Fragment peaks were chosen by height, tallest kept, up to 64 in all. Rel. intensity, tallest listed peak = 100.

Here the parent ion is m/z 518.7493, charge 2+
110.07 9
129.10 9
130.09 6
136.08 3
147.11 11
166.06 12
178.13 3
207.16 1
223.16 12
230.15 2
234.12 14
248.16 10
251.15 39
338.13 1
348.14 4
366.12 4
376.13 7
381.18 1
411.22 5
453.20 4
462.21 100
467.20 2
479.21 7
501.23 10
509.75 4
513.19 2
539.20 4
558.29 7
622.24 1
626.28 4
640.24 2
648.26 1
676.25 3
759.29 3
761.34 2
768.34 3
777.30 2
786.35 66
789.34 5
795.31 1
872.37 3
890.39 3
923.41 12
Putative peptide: LHC(+125.05)FYTK
Est. probability: 99%
Calculated monoisotopic mass: 1035.4848 Da; Error: -0.7 ppm; Share of listed intensity explained: 87%; Backbone bonds with an ion: 6 of 6; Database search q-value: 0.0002; Neutral mass: 1035.484 Da; Residues whose order the peaks leave open: none
Peak assignments:
m/z 147.11: y(1)
m/z 248.16: y(2)
m/z 411.22: y(3)
m/z 558.29: y(4)
m/z 786.35: y(5)
m/z 923.41: y(6)
m/z 462.21: y(6)++
m/z 251.15: b(2)
m/z 479.21: b(3)
m/z 626.28: b(4)
m/z 789.34: b(5)
m/z 890.39: b(6)
m/z 129.10: y(1)-H2O
m/z 130.09: y(1)-NH3
m/z 230.15: y(2)-H2O
m/z 768.34: y(5)-H2O
m/z 453.20: y(6)-H2O++
m/z 872.37: b(6)-H2O
m/z 223.16: a(2)
m/z 761.34: a(5)
m/z 509.75: prec-H2O++
m/z 338.13: int HC(+125.05)-CO
m/z 348.14: int C(+125.05)F-CO
m/z 366.12: int HC(+125.05)
m/z 376.13: int C(+125.05)F
m/z 513.19: int HC(+125.05)F
m/z 539.20: int C(+125.05)FY
m/z 640.24: int C(+125.05)FYT
m/z 676.25: int HC(+125.05)FY
m/z 110.07: immonium H
m/z 136.08: immonium Y

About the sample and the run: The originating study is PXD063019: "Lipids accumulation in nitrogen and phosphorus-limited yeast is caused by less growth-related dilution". Organisms in this study: Yarrowia lipolytica and Rhodotorula toruloides. Cryomilled cells lysed in SDS, reduced, NEM-alkylated, methanol-chloroform precipitated, UPS2 spiked, LysC/trypsin digested, medium-pH reverse-phase fractionated into 24 fractions; label-free DDA on nLC-1200 with Orbitrap Fusion Lumos, 90-min gradient. Recorded for this sample: strain: IFO0880; material: cells; method: label-free data-dependent acquisition, Orbitrap Fusion Lumos. Cleavage enzyme: trypsin. Ions fragmented via HCD.